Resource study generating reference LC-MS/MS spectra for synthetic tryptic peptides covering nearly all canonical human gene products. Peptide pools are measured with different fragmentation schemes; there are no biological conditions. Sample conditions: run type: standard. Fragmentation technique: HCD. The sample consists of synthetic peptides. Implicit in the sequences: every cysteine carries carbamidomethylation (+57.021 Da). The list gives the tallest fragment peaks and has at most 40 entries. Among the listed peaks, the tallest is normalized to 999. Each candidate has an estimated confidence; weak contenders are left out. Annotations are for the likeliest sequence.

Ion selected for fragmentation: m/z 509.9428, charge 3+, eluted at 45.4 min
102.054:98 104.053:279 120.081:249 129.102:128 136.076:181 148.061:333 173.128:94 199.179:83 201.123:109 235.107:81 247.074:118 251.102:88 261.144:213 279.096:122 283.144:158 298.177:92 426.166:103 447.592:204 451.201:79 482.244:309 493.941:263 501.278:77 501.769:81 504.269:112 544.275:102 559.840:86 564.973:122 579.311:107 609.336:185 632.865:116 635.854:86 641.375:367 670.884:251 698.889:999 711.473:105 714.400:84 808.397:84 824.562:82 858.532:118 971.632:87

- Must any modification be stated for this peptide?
  Negative.

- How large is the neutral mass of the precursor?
  1526.807 Da, the result of (m/z minus 1.00728) times 3.

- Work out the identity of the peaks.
  y1: 148.061
y2: 261.144
y7: 858.532
y9++: 559.840
y10++: 641.375
y11++: 698.889
b2: 247.074
y10-NH3++: 632.865
parent-NH3+++: 504.269
internal DY-CO: 251.102
internal DY: 279.096
internal DYF: 426.166
Imm-E: 102.054
Imm-M: 104.053
Imm-F: 120.081
Imm-Y: 136.076

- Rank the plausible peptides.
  {"MDYFIKDKLLLE": "99%"}